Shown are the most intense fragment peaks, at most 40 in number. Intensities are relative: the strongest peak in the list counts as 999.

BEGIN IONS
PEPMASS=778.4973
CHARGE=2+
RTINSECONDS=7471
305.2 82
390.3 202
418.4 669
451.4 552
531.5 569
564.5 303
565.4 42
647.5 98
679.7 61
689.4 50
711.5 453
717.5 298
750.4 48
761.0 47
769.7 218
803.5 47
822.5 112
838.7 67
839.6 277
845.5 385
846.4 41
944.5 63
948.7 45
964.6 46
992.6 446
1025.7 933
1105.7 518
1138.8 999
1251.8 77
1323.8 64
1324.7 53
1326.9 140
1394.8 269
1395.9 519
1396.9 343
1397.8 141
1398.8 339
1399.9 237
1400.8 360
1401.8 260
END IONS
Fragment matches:
y1 +K(tmtpro)	451.4
y2 +I	564.5
y3 +F	711.5
y4 +Q	839.6
y5 +W	1025.7
y6 +I	1138.8
b1 +(tmtpro)-I	418.4
b2 +I	531.5
b3 +W	717.5
b4 +Q	845.5
b5 +F	992.6
b6 +I	1105.7
y4-NH3	822.5
a1	390.3
a3	689.4
a5	964.6
precursor-H2O++	769.7
y2 iso1	565.4
b4 iso1	846.4
Interpretation: (tmtpro)-IIWQFIK(tmtpro)
Chance of being right: 98%
Mods: a TMTpro tag on the N-terminus and a TMTpro tag on K7
Calculated monoisotopic mass: 1554.9783 Da
Precursor error: +1.1 ppm
Bonds covered: 6 of 6
Observed mass: 1554.980 Da

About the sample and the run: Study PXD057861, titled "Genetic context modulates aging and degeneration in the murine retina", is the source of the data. The sample originates from Mus musculus. Sample details: material: retina; mixed conditions: nine mouse strains at 4, 12 and 18 months, both sexes, plus pooled carrier channel. Proteolytic enzyme: trypsin. The fragmentation method was CID, and the measurements were made on Orbitrap Eclipse. Low-resolution MS/MS; allow 0.5 m/z on fragment masses.